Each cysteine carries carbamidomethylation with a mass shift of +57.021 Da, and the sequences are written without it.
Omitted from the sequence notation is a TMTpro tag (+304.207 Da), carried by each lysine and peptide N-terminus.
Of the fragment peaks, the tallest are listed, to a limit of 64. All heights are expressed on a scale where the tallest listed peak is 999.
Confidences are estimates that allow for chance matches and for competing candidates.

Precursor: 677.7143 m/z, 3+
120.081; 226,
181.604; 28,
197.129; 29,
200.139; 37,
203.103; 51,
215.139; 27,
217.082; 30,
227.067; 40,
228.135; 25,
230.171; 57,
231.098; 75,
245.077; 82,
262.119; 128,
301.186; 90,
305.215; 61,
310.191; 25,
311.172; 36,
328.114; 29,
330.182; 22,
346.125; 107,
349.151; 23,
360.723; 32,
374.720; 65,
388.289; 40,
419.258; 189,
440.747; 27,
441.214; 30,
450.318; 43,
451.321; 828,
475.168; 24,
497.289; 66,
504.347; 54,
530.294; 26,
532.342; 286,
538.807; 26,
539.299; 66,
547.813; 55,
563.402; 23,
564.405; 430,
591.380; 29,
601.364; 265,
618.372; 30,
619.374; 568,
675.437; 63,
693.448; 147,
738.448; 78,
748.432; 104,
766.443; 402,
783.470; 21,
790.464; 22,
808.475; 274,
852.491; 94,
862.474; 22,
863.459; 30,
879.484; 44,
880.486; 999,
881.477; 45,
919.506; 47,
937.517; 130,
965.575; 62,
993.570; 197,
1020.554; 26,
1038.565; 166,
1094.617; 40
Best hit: NLSFNITEDELK 0.99
PTMs: only the fixed ones
Calculated monoisotopic mass: 2030.1181 Da
Precursor error: +1.5 ppm
Intensity explained: 88%
Backbone bonds with an ion: 11 of 11
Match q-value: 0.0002
Protein match: Nucleolin (Ncl, P09405)
Location: 401-412
Residues the ladder does not order: none
Annotated peaks:
- 120.081: Imm-F
- 197.129: int(IT-H2O)
- 200.139: int(NI-CO)
- 203.103: int(TE-CO)
- 215.139: int(IT)
- 217.082: int(ED-CO)
- 227.067: int(ED-H2O)
- 228.135: int(NI)
- 231.098: int(TE)
- 245.077: int(ED)
- 262.119: int(FN)
- 305.215: tag ion
- 328.114: int(TED-H2O)
- 346.125: int(TED)
- 349.151: int(SFN)
- 419.258: b1
- 451.321: y1
- 475.168: int(TEDE)
- 504.347: a2
- 532.342: b2
- 564.405: y2
- 591.380: a3
- 601.364: b3-H2O
- 619.374: b3
- 675.437: y3-H2O
- 693.448: y3
- 738.448: a4
- 748.432: b4-H2O
- 766.443: b4
- 790.464: y4-H2O
- 808.475: y4
- 852.491: a5
- 862.474: b5-H2O
- 863.459: b5-NH3
- 880.486: b5
- 919.506: y5-H2O
- 937.517: y5
- 965.575: a6
- 993.570: b6
- 1020.554: y6-H2O
- 1038.565: y6
- 1094.617: b7

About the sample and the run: The sample analysed here came from Mus musculus. Sample details: multiplex: pooled TMTpro-16plex channels of mixed experimental conditions. Digested with trypsin. Tandem mass spectra were obtained on Orbitrap Eclipse by means of HCD fragmentation.